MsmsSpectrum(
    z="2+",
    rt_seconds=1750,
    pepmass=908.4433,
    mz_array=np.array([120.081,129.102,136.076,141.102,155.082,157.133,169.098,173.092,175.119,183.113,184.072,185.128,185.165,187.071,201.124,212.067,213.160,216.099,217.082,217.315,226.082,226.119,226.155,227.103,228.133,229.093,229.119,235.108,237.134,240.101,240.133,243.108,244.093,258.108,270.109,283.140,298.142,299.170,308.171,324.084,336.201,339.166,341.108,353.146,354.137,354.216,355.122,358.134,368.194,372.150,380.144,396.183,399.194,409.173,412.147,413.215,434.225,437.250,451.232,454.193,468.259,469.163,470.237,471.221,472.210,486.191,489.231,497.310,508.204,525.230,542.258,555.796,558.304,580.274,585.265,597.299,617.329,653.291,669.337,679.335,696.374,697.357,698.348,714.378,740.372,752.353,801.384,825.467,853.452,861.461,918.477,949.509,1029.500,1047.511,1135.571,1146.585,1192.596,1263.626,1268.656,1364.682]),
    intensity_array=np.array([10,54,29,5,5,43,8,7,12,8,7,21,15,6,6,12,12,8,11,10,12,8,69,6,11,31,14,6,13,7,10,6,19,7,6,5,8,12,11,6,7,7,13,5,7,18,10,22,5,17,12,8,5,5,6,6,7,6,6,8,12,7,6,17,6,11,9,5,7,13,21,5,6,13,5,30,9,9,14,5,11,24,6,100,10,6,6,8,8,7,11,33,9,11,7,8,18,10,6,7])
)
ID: AINNEQVEGFPKQNEV
Posterior probability: 0.99
PTMs: none
Molecular formula: C78H122N22O28
Monoisotopic mass: 1814.8799 Da
Explained intensity: 39%
Backbone bonds with an ion: 11 of 15
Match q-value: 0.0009
Observed mass: 1814.872 Da
Annotated peaks: [(120.081, "F immonium"), (157.133, "a2+"), (185.128, "b2+"), (229.119, "y2-H2O+"), (299.170, "b3+"), (354.216, "int PKQ"), (358.134, "int NNE"), (372.150, "int NEQ"), (396.183, "b4-NH3+"), (413.215, "b4+"), (451.232, "y8-NH3++"), (468.259, "int PKQN"), (471.221, "y4-H2O+"), (472.210, "y4-NH3+"), (489.231, "y4+"), (525.230, "b5-NH3+"), (542.258, "b5+"), (597.299, "int PKQNE"), (617.329, "y5+"), (653.291, "b6-NH3+"), (696.374, "y6-H2O+"), (697.357, "y6-NH3+"), (714.378, "y6+"), (752.353, "b7-NH3+"), (861.461, "y7+"), (918.477, "y8+"), (1029.500, "y9-H2O+"), (1047.511, "y9+"), (1146.585, "y10+")]

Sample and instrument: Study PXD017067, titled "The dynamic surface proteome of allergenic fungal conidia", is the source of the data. Sample conditions: organism: Alternaria alternata; material: resting conidia. Digestion of the proteins employed trypsin. Spectra from Q Exactive.